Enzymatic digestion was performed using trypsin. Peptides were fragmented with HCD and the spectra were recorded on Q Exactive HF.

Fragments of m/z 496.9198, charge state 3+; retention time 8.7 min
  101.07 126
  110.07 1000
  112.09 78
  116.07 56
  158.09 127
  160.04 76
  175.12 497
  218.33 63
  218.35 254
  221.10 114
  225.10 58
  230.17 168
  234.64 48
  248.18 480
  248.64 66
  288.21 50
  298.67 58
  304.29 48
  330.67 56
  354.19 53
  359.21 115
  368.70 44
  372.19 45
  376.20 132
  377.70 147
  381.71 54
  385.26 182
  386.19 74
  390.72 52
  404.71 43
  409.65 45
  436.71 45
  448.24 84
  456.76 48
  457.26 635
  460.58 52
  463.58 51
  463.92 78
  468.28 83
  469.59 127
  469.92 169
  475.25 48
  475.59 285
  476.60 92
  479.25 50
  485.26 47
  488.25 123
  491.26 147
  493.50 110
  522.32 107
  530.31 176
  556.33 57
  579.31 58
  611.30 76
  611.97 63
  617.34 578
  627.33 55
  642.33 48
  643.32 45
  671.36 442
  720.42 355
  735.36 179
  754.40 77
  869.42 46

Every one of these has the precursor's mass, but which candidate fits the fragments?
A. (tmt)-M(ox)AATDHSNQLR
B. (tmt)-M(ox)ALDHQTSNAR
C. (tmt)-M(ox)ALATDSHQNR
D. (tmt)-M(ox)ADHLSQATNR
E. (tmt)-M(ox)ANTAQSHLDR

A: (tmt)-M(ox)AATDHSNQLR. How many b and y ions match? 10 for A, 2 for B, 2 for C, 2 for D and 3 for E.

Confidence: confident, 99%
Assigned peaks: immonium H 110.07 | y_5 617.34 | y_1 175.12 | b_5-CH4SO 671.36 | parent-CH4SO^3+ 475.59 | b_5 735.36 | y_4 530.31 | whole tag 230.17 | y_6^2+ 377.70 | y_1-NH3 158.09 | immonium Q 101.07 | b_2 448.24 | immonium R-NH3 112.09 | y_6 754.40 | b_4-CH4SO 556.33 | y_2 288.21 | y_7 869.42 | b_6^2+ 436.71 | y_6-H2O^2+ 368.70